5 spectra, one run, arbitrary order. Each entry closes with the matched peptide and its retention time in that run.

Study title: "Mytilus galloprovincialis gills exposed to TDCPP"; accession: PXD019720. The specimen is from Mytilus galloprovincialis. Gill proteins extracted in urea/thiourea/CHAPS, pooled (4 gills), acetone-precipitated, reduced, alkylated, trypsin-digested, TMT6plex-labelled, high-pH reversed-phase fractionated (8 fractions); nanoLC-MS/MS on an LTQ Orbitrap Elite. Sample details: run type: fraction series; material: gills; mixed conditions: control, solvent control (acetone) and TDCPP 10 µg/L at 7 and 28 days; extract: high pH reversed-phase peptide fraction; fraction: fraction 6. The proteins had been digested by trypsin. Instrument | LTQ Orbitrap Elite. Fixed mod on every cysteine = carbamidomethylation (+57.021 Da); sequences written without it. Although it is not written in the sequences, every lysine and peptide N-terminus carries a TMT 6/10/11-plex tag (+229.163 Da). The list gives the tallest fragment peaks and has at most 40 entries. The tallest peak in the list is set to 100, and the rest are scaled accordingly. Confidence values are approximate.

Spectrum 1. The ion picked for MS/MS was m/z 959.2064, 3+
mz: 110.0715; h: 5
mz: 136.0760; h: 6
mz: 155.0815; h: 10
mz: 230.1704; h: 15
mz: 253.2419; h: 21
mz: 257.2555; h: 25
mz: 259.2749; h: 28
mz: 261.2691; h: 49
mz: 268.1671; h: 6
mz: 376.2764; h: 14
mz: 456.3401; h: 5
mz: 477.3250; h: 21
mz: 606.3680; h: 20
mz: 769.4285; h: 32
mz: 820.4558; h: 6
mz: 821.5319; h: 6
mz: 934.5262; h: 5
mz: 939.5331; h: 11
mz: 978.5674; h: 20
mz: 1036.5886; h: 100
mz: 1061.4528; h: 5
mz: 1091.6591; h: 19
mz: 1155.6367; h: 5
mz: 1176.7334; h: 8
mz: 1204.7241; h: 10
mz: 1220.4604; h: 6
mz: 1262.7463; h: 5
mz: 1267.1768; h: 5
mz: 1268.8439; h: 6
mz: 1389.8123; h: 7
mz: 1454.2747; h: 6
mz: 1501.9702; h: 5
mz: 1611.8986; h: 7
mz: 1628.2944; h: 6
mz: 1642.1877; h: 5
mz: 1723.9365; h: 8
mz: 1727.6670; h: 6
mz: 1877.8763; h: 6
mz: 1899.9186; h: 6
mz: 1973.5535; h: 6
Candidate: DKFELIGQSYTVPGIYETK
Posterior probability: 99%
Annotation: 136.0760 imm. Y; 155.0815 internal-PG; 230.1704 cleaved tag; 268.1671 internal-PGI; 376.2764 y1; 477.3250 y2; 606.3680 y3; 769.4285 y4; 820.4558 b10++; 821.5319 a3; 939.5331 y6; 978.5674 b4; 1036.5886 y7; 1091.6591 b5; 1176.7334 a6; 1204.7241 b6; 1389.8123 b8; 1723.9365 b11-NH3
tR = 169.5 min

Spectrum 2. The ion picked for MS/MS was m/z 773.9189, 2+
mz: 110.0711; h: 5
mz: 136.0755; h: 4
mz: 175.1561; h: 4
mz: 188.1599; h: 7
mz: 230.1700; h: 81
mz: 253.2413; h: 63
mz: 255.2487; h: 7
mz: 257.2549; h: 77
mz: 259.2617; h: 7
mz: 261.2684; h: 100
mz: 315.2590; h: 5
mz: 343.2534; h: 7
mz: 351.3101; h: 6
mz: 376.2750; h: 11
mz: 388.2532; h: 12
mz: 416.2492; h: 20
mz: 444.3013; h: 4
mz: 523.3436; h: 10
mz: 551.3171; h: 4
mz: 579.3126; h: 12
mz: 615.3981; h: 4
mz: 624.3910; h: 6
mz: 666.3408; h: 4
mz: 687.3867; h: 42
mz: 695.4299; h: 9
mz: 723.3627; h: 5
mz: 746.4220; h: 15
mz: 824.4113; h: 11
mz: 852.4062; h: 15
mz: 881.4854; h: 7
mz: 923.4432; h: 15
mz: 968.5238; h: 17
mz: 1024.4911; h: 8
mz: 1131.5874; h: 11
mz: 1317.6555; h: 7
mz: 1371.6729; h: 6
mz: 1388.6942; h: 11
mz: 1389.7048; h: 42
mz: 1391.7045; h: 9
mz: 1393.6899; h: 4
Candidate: WYSGEATFK
Posterior probability: 99%
Annotation: 136.0755 imm. Y; 230.1700 cleaved tag; 376.2750 y1; 388.2532 a1; 416.2492 b1; 523.3436 y2; 551.3171 a2; 579.3126 b2; 624.3910 y3; 666.3408 b3; 695.4299 y4; 723.3627 b4; 824.4113 a5; 852.4062 b5; 881.4854 y6; 923.4432 b6; 968.5238 y7; 1024.4911 b7; 1131.5874 y8
tR = 129.6 min

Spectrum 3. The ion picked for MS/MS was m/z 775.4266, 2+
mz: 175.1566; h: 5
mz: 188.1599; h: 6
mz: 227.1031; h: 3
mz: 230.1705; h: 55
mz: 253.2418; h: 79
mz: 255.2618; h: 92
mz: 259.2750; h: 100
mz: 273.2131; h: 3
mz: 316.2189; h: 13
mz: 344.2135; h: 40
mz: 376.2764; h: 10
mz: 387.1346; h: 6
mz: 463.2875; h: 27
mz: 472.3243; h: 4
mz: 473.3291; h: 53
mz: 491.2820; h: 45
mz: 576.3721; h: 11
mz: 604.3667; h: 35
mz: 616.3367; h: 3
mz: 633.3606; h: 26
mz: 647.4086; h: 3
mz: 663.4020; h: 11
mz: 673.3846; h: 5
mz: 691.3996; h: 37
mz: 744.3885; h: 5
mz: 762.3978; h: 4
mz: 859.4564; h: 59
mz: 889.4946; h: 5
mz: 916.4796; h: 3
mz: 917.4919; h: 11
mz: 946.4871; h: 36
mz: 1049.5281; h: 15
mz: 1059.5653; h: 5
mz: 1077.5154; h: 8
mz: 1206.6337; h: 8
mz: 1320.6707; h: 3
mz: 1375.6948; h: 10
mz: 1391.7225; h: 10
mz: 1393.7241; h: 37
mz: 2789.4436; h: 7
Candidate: NFLSPECPK
Posterior probability: 99%
Annotation: 227.1031 internal-PE; 230.1705 cleaved tag; 316.2189 a1; 344.2135 b1; 376.2764 y1; 387.1346 internal-PEC; 463.2875 a2; 473.3291 y2; 491.2820 b2; 576.3721 a3; 604.3667 b3; 616.3367 y3-NH3; 633.3606 y3; 663.4020 a4; 673.3846 b4-H2O; 691.3996 b4; 744.3885 y4-H2O; 762.3978 y4; 859.4564 y5; 889.4946 a6; 917.4919 b6; 946.4871 y6; 1049.5281 a7; 1059.5653 y7; 1077.5154 b7; 1206.6337 y8
tR = 111.2 min

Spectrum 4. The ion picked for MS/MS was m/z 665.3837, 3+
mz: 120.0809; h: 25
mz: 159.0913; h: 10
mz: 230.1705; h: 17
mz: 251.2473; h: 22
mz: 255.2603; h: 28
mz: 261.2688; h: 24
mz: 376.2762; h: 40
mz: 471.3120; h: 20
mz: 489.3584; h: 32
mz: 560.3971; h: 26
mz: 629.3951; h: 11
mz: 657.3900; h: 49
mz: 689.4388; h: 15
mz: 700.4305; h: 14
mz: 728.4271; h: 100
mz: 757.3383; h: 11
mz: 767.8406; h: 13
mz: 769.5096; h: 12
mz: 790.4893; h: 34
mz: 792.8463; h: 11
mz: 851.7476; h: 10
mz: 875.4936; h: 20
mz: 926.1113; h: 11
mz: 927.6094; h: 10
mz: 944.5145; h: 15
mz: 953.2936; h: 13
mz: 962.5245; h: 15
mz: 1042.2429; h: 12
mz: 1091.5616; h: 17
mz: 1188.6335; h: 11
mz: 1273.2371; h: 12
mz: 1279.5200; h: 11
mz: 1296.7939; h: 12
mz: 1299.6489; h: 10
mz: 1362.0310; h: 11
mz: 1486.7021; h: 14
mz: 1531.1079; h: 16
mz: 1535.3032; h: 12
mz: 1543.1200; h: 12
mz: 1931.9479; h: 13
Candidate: AGLWAFSEITEAIK
Posterior probability: 99%
Annotation: 120.0809 imm. F; 159.0913 imm. W; 230.1705 cleaved tag; 376.2762 y1; 471.3120 b3; 489.3584 y2; 560.3971 y3; 629.3951 a4; 657.3900 b4; 689.4388 y4; 700.4305 a5; 728.4271 b5; 790.4893 y5; 875.4936 b6; 944.5145 b7-H2O; 962.5245 b7; 1091.5616 b8
tR = 217.3 min

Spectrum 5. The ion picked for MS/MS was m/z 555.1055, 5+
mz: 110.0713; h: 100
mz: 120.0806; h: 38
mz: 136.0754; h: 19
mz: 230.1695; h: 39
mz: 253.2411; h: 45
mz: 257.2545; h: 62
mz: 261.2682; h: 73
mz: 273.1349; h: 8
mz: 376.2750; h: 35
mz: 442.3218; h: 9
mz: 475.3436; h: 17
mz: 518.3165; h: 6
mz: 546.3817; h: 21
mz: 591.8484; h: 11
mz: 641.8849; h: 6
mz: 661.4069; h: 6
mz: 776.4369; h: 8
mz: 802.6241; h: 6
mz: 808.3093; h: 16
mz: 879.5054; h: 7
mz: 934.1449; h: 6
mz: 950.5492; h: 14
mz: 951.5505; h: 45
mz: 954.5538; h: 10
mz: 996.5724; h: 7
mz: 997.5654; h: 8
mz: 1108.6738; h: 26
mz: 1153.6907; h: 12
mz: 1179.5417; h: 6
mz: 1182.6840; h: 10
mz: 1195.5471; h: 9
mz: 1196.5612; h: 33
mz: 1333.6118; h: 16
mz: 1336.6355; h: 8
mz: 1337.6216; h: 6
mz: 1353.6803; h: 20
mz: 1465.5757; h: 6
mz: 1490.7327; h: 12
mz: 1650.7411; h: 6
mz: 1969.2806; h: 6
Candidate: IKDYGFVHYEERDDAVK
Posterior probability: 99%
Annotation: 110.0713 imm. H; 120.0806 imm. F; 136.0754 imm. Y; 230.1695 cleaved tag; 376.2750 y1; 475.3436 y2; 518.3165 b5++; 546.3817 y3; 591.8484 b6++; 661.4069 y4; 776.4369 y5; 1182.6840 b6; 1353.6803 y9; 1490.7327 y10
tR = 106.0 min